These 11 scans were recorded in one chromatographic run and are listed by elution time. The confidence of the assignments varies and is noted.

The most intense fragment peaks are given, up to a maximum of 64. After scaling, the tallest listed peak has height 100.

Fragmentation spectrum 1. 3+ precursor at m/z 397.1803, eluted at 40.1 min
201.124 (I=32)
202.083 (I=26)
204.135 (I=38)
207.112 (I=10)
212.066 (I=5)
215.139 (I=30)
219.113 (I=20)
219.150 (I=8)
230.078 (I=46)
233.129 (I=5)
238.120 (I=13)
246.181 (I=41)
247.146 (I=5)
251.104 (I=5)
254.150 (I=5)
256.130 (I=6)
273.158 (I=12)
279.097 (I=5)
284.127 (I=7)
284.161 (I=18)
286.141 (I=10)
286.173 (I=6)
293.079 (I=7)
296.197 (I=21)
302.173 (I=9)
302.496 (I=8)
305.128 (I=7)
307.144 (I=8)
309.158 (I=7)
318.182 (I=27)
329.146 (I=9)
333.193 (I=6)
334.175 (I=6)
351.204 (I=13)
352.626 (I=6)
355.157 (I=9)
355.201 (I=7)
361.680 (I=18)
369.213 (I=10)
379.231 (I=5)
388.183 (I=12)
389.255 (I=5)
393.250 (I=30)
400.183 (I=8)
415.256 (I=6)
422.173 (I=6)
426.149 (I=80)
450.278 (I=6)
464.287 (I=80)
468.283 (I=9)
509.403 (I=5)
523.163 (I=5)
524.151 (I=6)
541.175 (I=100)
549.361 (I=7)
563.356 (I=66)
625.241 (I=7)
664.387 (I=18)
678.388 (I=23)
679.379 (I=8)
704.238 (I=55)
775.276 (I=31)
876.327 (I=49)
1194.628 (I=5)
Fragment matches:
- 204.135: y(2)
- 426.149: y(3)
- 541.175: y(4)
- 704.238: y(5)
- 352.626: y(5)^2+
- 775.276: y(6)
- 876.327: y(7)
- 215.139: b(2)
- 415.256: b(4)
- 523.163: y(4)-H2O
- 524.151: y(4)-NH3
- 296.197: b(3)-H2O
- 468.283: b(5)-H2O
- 284.161: TVT-H2O internal
- 302.173: TVT internal
Candidate: LTVTAYDC(+119.00)GK [90%]
Explained intensity: 40%; Protein: Calsyntenin-1 (CLSTN1, O94985)

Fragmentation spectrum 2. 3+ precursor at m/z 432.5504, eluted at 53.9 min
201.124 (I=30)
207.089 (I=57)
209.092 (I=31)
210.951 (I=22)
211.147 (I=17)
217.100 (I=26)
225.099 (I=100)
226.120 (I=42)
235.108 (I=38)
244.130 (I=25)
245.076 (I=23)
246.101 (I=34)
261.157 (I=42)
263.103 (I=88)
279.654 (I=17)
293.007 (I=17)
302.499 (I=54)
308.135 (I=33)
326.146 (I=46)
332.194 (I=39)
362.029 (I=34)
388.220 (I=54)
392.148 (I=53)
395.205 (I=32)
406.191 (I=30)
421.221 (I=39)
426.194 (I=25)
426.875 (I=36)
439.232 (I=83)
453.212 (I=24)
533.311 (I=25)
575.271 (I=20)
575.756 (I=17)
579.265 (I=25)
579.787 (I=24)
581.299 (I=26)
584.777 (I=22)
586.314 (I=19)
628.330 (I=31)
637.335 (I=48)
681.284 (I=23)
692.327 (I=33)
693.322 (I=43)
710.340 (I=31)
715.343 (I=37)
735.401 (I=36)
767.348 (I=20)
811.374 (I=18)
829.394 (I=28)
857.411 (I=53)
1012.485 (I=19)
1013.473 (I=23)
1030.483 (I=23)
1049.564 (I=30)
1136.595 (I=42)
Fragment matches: none made
Candidate: unknown

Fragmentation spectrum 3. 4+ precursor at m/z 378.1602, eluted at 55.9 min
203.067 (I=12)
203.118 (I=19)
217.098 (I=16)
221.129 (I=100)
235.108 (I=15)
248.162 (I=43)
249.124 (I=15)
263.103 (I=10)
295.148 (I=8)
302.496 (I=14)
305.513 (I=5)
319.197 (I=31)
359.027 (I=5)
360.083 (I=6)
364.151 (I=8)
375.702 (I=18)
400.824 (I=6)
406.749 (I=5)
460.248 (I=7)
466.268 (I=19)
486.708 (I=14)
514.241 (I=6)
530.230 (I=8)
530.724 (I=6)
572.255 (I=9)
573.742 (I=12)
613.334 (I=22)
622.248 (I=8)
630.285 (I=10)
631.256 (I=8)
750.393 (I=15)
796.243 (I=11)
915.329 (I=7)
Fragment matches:
- 248.162: y(2)
- 319.197: y(3)
- 466.268: y(4)
- 613.334: y(5)
- 750.393: y(6)
- 375.702: y(6)^2+
- 486.708: y(7)^2+
- 530.230: y(8)^2+
- 573.742: y(9)^2+
- 631.256: y(10)^2+
- 249.124: b(2)
- 364.151: b(3)
- 622.248: y(10)-H2O^2+
- 221.129: a(2)
- 203.067: DS internal
- 235.108: FD-CO internal
- 263.103: FD internal
- 360.083: C(+119.00)H internal
Candidate: TFDSSC(+119.00)HFFATK [90%]
Explained intensity: 73%; Protein: SPARC (SPARC, P09486)

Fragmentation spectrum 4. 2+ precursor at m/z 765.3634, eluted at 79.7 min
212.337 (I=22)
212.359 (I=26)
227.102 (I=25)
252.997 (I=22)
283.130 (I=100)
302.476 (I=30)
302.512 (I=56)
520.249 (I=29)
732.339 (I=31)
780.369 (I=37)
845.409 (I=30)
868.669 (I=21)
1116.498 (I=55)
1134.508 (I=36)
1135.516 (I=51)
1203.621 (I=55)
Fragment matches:
- 283.130: y(2)
- 520.249: b(5)
- 732.339: b(7)
- 845.409: b(8)
- 1134.508: b(11)
- 780.369: y(7)-H2O
- 1116.498: b(11)-H2O
Candidate: VPAHDPDISDSLTY [90%]
Explained intensity: 51%; Protein: Cadherin EGF LAG seven-pass G-type receptor 2 (CELSR2, Q9HCU4)

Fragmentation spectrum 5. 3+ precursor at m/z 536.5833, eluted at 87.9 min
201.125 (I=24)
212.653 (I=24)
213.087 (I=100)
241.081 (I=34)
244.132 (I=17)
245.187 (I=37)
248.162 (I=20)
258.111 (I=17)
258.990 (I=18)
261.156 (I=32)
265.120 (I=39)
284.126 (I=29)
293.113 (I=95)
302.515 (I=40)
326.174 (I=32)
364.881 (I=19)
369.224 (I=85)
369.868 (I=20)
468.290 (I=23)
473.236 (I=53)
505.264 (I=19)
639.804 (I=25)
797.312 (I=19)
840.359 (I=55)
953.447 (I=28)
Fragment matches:
- 248.162: y(2)
- 505.264: y(4)
- 840.359: y(6)
- 953.447: y(7)
- 639.804: y(10)^2+
- 244.132: y(4)-H2O^2+
- 241.081: b(2)-H2O
- 284.126: APD internal
- 326.174: PDI internal
Candidate: EEAPDILC(+119.00)LQETK [40%]

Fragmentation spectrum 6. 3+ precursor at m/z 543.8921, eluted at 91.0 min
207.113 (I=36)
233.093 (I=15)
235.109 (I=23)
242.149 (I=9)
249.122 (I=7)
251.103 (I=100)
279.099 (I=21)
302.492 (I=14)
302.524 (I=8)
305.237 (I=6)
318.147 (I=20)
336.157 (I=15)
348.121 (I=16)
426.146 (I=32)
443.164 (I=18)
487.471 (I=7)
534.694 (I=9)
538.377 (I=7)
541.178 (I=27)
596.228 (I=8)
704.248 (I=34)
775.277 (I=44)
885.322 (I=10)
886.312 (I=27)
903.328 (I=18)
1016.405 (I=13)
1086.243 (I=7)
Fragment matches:
- 426.146: y(3)
- 541.178: y(4)
- 704.248: y(5)
- 775.277: y(6)
- 903.328: y(7)
- 1016.405: y(8)
- 279.099: b(2)
- 885.322: y(7)-H2O
- 886.312: y(7)-NH3
- 443.164: y(7)-H2O^2+
- 348.121: b(3)-H2O
- 596.228: b(5)-H2O
- 251.103: a(2)
- 207.113: SF-CO internal
- 235.109: SF internal
- 242.149: IQ internal
- 249.122: FT internal
- 318.147: SFT-H2O internal
- 336.157: SFT internal
Candidate: DYSFTIQAYDC(+119.00)GK [90%]
Explained intensity: 87%; Protein: Calsyntenin-1 (CLSTN1, O94985)

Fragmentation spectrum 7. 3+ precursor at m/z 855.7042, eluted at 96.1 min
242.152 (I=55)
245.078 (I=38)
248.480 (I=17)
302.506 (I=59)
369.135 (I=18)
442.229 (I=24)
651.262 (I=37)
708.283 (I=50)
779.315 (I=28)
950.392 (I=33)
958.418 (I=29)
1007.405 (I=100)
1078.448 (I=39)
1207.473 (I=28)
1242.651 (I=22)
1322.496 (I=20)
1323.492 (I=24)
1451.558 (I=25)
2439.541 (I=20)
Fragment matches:
- 651.262: y(6)
- 708.283: y(7)
- 779.315: y(8)
- 950.392: y(11)
- 1007.405: y(12)
- 1078.448: y(13)
- 1207.473: y(14)
- 1322.496: y(15)
- 1451.558: y(16)
- 242.152: b(2)
- 442.229: b(4)
- 245.078: ED internal
- 1323.492: y(15) isotope
Candidate: LQEALDAEMLEDEAGGGGAGPGGAC(+119.00)K [40%]

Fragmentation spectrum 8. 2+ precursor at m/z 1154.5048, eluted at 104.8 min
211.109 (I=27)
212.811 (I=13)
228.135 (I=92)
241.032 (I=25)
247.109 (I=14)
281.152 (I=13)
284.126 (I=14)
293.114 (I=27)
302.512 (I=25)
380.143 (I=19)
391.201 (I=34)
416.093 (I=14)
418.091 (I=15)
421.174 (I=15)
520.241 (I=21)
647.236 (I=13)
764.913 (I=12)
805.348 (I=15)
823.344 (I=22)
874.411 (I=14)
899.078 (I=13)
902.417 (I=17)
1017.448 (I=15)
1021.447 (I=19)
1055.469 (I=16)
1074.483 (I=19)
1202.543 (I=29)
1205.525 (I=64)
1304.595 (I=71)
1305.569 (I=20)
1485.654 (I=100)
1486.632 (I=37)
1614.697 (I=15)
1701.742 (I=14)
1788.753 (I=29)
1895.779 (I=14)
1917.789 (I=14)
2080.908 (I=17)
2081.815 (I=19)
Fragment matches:
- 281.152: y(2)
- 1055.469: y(9)
- 1202.543: y(10)
- 1485.654: y(13)
- 1614.697: y(14)
- 1701.742: y(15)
- 1788.753: y(16)
- 1917.789: y(17)
- 2080.908: y(18)
- 228.135: b(2)
- 391.201: b(3)
- 520.241: b(4)
- 823.344: b(7)
- 211.109: b(2)-NH3
- 805.348: b(7)-H2O
- 284.126: PAD internal
- 293.114: YE internal
- 380.143: YES internal
- 421.174: QYE internal
Candidate: VQYESSEPADFKVDEDGMVY [90%]
Explained intensity: 54%; Protein: Cadherin-2 (CDH2, P19022)

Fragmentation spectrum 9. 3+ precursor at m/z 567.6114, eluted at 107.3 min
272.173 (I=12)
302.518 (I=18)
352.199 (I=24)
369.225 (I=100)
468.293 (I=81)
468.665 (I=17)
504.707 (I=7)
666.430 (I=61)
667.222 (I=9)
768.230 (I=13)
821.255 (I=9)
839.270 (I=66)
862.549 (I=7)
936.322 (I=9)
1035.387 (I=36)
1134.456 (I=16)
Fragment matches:
- 272.173: y(2)
- 369.225: y(3)
- 468.293: y(4)
- 666.430: y(6)
- 862.549: y(8)
- 768.230: b(6)
- 839.270: b(7)
- 936.322: b(8)
- 1035.387: b(9)
- 1134.456: b(10)
- 352.199: y(3)-NH3
- 821.255: b(7)-H2O
- 667.222: PC(+119.00)EFA internal
Candidate: DGPC(+119.00)EFAPVVVVPPR [80%]

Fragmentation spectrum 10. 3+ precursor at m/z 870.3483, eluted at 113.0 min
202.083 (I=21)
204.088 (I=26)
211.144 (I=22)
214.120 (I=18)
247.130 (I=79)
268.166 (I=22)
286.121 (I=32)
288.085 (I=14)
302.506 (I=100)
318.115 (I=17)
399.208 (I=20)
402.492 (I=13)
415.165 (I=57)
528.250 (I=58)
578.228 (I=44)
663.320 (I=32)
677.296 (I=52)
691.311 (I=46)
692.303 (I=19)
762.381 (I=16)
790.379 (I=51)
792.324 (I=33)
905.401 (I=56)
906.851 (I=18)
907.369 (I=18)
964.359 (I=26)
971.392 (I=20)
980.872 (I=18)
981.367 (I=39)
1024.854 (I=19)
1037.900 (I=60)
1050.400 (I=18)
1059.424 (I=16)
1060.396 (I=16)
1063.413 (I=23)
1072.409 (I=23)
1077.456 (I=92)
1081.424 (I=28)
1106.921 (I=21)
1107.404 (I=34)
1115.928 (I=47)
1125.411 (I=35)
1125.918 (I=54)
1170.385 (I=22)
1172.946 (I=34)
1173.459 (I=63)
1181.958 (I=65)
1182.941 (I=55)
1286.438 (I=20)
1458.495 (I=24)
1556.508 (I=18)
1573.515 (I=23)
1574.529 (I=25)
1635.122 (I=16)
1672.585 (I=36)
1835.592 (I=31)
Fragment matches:
- 247.130: y(2)
- 211.144: b(2)
- 268.166: b(3)
- 399.208: b(4)
- 528.250: b(5)
- 691.311: b(6)
- 790.379: b(7)
- 905.401: b(8)
- 1077.456: b(10)
- 906.851: b(15)^2+
- 1037.900: b(17)^2+
- 1081.424: b(18)^2+
- 1181.958: b(20)^2+
- 971.392: b(16)-H2O^2+
- 1072.409: b(18)-H2O^2+
- 1115.928: b(19)-H2O^2+
- 1172.946: b(20)-H2O^2+
- 1173.459: b(20)-NH3^2+
- 663.320: a(6)
- 762.381: a(7)
- 202.083: SN internal
- 214.120: NV internal
- 286.121: PGM internal
- 288.085: DGD internal
- 318.115: GME internal
- 415.165: PGME internal
- 578.228: PGMEY internal
- 677.296: PGMEYV internal
Candidate: LPGMEYVDGDFQC(+119.00)HTFDSSNVE [75%]; PLGMEYVDGDFQC(+119.00)HTFDSSNVE [10%]
The order of two neighbouring residues is in doubt.

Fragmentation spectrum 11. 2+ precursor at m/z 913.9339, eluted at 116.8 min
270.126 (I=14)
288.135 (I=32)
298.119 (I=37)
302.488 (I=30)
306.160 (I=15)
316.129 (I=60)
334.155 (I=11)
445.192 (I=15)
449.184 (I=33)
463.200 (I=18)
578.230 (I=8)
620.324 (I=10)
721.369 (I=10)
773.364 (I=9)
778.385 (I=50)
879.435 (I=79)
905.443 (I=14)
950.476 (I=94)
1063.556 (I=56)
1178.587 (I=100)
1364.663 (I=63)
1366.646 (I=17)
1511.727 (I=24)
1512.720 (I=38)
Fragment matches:
- 620.324: y(4)
- 721.369: y(5)
- 778.385: y(6)
- 879.435: y(7)
- 950.476: y(8)
- 1063.556: y(9)
- 1178.587: y(10)
- 1364.663: y(11)
- 1511.727: y(12)
- 316.129: b(2)
- 463.200: b(3)
- 298.119: b(2)-H2O
- 445.192: b(3)-H2O
- 288.135: a(2)
- 306.160: WF-CO internal
- 334.155: WF internal
- 449.184: FWD internal
- 1512.720: y(12) isotope
Candidate: EWFWDLATGTMK(+57.02)ER [65%]; EWFWDLATGTM(+57.02)KER [10%]
Positional isomers that this scan does not fully resolve.

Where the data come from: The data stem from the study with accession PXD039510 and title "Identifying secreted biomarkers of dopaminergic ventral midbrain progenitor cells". This sample is of Homo sapiens origin. Day 17 low-protein (0.2% N2) culture supernatant: urea denaturation, DTT/IAA, ethanol precipitation, trypsin digestion, iRT peptides; vesicles enriched by ultracentrifugation. Label-free DDA/DIA on Q Exactive HF-X. Protein cleavage by trypsin. Fragmented by HCD.